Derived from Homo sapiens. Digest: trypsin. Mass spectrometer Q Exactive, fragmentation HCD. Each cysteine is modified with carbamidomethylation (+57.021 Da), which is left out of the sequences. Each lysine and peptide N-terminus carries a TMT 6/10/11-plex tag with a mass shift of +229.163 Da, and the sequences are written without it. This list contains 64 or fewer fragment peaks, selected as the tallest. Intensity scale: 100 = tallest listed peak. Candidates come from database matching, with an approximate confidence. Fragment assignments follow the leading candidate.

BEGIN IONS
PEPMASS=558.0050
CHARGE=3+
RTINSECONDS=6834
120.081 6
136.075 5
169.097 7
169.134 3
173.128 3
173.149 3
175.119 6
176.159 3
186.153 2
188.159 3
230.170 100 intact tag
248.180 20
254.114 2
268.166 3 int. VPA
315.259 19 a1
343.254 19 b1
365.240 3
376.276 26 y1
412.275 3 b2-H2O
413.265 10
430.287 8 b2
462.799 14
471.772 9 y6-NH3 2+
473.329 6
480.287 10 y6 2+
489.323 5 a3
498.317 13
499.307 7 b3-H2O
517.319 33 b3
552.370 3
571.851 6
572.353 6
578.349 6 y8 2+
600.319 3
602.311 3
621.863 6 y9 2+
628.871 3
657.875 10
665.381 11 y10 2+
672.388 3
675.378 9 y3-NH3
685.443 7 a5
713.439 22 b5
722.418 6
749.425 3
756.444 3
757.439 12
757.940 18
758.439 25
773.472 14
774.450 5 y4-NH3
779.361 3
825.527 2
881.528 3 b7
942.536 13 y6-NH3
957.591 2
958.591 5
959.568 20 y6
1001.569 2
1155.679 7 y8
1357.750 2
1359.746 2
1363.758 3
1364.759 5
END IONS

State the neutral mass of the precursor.
Take the m/z, subtract 1.00728, multiply what remains by 3, and you get 1670.993 Da.

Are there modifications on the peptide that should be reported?
No, nothing to report.

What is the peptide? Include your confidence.
LSSPVPAVCRK
Certainty: 0.99